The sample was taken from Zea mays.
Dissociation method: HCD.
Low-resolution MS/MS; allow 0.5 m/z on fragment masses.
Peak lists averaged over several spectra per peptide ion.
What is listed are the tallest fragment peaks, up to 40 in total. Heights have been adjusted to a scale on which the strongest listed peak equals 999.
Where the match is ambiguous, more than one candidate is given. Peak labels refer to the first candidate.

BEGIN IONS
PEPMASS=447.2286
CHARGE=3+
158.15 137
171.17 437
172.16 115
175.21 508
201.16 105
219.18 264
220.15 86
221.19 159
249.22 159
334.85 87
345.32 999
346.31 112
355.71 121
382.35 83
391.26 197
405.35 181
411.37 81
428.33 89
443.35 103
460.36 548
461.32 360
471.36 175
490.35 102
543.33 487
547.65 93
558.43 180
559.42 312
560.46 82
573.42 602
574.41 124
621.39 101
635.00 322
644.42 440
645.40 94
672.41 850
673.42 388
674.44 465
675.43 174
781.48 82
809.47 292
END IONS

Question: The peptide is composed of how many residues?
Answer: Residues: 12.

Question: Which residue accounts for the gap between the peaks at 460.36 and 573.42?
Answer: Here the gap is 113.06, a match for leucine or isoleucine (L/I) with its residue mass of 113.08.

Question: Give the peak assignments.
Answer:
175.21,y1
345.32,y3
460.36,y4
573.42,y5
355.71,y6^2
635.00,y11^2
158.15,y1-NH3
443.35,y4-NH3
574.41,y5 isotope

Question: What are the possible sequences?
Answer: ASARDEHLDGIR (confidence 99%)